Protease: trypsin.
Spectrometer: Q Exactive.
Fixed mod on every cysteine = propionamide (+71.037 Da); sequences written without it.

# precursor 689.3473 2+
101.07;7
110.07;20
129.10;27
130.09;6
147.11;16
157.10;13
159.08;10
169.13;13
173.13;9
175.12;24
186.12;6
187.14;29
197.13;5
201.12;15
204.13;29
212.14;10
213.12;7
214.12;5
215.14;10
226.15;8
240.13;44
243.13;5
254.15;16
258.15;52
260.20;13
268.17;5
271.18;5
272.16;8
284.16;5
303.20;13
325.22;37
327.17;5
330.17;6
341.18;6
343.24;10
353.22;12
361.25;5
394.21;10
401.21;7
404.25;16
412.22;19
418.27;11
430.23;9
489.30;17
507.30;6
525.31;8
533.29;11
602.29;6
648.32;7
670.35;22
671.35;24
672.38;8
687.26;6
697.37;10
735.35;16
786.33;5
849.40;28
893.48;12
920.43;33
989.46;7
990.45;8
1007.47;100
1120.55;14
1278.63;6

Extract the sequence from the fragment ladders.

The precursor at m/z 689.3473 with charge 2+ has a neutral mass of 1376.680 Da.

y series, C-terminal end first, starting from the mass of water plus a proton (19.018):
y1 147.11: +128.09 = K
y2 204.13: +57.02 = G
y3 303.20: +99.07 = V
y4 404.25: +101.05 = T
y5 533.29: +129.04 = E
y6 648.32: +115.03 = D
y7 735.35: +87.03 = S
y8 849.40: +114.05 = N
y9 920.43: +71.03 = A
y10 1007.47: +87.04 = S
y11 1120.55: +113.08 = L/I
y13 1278.63: +158.08 = a gap that could be A + S, or G + T
From the final y ion to the full peptide (MH+): 99.06 = V

The b ladder begins at 1.007 (a proton) and is read from the N-terminus:
b ion 157.10: +156.09 = a gap that could be R, or G + V
b ion 258.15: +101.05 = T

The complement of y 1278.63 lies 57.04 from b 157.10: G

The peptide matched here is VGTISANSDETVGK; its mass is calculated as 1376.678 Da. The masses do not tell L from I, so that choice is not read from the ladders.

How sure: 0.99
Peak assignments: a2 at 129.10; y1-NH3 at 130.09; y1 at 147.11; b2 at 157.10; int GT at 159.08; int IS-CO at 173.13; y2-H2O at 186.12; int TI-CO at 187.14; int TI-H2O at 197.13; int IS at 201.12; y2 at 204.13; int TI at 215.14; b3-H2O at 240.13; int GTI-H2O at 254.15; b3 at 258.15; int GTI at 272.16; y3 at 303.20; int ETV at 330.17; b4-H2O at 353.22; y4 at 404.25; y5 at 533.29; y12-H2O++ at 602.29; y6 at 648.32; y7 at 735.35; y8 at 849.40; y9 at 920.43; y10-H2O at 989.46; y10-H2O M+1 at 990.45; y10 at 1007.47; y11 at 1120.55; y13 at 1278.63